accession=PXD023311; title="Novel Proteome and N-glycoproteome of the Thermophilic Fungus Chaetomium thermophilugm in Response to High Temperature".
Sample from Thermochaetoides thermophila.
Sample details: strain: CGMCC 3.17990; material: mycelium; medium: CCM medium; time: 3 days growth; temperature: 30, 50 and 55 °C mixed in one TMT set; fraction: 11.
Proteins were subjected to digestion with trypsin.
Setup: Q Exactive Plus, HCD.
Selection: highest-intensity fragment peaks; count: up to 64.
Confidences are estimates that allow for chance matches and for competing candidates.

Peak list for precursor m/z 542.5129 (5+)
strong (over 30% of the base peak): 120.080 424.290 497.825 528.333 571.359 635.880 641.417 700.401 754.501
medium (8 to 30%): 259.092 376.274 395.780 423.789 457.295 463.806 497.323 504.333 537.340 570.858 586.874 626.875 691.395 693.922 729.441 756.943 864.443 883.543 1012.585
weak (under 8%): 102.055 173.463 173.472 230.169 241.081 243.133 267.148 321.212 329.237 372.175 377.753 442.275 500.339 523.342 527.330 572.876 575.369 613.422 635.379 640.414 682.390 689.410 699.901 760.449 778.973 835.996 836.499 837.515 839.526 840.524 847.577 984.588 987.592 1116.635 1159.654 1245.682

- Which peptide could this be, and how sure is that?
  (tmt)-K(tmt)LPEFVVDAVNFMANAQK(tmt)
Est. probability: 0.99

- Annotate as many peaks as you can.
  528.333 b5-H2O²⁺, 120.080 Imm-F, 693.922 b8²⁺, 537.340 b5²⁺, 586.874 b6²⁺, 376.274 y1, 463.806 b4²⁺, 729.441 b9²⁺, 504.333 y2, 230.169 intact tag, 760.449 y5, 689.410 y4, 102.055 Imm-E, 575.369 y3, 836.499 b11²⁺ iso1, 835.996 b11²⁺, 778.973 b10²⁺

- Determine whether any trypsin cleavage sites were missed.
  Number missed: 1, directly after K1.